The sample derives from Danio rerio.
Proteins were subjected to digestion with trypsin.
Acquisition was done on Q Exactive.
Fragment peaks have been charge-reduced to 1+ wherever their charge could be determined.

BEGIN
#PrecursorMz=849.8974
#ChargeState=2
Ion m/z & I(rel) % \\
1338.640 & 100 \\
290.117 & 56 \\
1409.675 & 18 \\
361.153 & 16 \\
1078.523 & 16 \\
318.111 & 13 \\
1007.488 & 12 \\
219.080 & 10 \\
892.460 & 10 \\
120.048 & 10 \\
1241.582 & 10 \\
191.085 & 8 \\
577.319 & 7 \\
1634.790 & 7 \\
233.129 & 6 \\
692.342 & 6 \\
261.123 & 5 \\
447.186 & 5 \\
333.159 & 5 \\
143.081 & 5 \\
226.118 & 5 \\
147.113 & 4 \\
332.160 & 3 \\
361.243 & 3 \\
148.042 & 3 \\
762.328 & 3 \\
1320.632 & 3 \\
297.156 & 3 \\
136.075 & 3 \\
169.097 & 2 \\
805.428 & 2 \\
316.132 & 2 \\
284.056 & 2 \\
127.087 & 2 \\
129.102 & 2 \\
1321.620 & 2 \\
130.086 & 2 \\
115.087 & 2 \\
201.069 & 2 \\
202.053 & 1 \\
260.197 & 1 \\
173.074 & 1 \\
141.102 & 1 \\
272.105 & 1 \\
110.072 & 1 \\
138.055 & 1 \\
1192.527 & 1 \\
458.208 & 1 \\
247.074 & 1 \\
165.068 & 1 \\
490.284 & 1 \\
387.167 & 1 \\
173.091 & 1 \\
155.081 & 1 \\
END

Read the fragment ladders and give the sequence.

For the precursor at m/z 849.8974 in charge state 2+, the neutral mass is 1697.780 Da.

y series | from C-terminus | start H2O + H+ (19.018):
y1 147.113: +128.095 = K
y2 260.197: +113.084 = L/I
y3 361.243: +101.046 = T
y4 490.284: +129.041 = E
y5 577.319: +87.035 = S
y6 692.342: +115.023 = D
y7 805.428: +113.086 = L/I
y8 892.460: +87.032 = S
y9 1007.488: +115.028 = D
y10 1078.523: +71.035 = A
y11 1241.582: +163.059 = Y
y12 1338.640: +97.058 = P
y13 1409.675: +71.035 = A
Difference between MH+ and the last y ion: 289.11 = an unresolved gap

b ladder from the N-terminus, baseline proton = 1.007:
b2 143.081: +142.074 = perhaps A + A
b3 290.117: +147.036 = M(+15.99)
b4 361.153: +71.036 = A
b5 458.208: +97.055 = P

Combined: [gap 142.074]M[Oxidation]APYADSLDSETLK. These steps give only the mass of each gap. L = Leu or Ile.

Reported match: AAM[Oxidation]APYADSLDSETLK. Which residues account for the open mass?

AA accounts for the 142.074 gap (calc. 142.074).
The peptide's calculated mass is 1697.782 Da.

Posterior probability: 99%
Assigned peaks: a2 (115.087), y1-18 (129.102), y1-17 (130.086), Imm-Y (136.075), internal-AP-28 (141.102), b2 (143.081), y1 (147.113), internal-AP (169.097), internal-AM[Oxidation]-28 (191.085), internal-AM[Oxidation] (219.080), b3-64 (226.118), internal-PY-28 (233.129), y2 (260.197), internal-PY (261.123), b3-18 (272.105), b3 (290.117), b4-64 (297.156), internal-M[Oxidation]AP (316.132), internal-APY (332.160), a4 (333.159), b4 (361.153), y3 (361.243), internal-AM[Oxidation]AP (387.167), internal-PYAD (447.186), b5 (458.208), y4 (490.284), y5 (577.319), y6 (692.342), y7 (805.428), y8 (892.460), y9 (1007.488), y10 (1078.523), y11 (1241.582), y12-18 (1320.632), y12-17 (1321.620), y12 (1338.640), y13 (1409.675)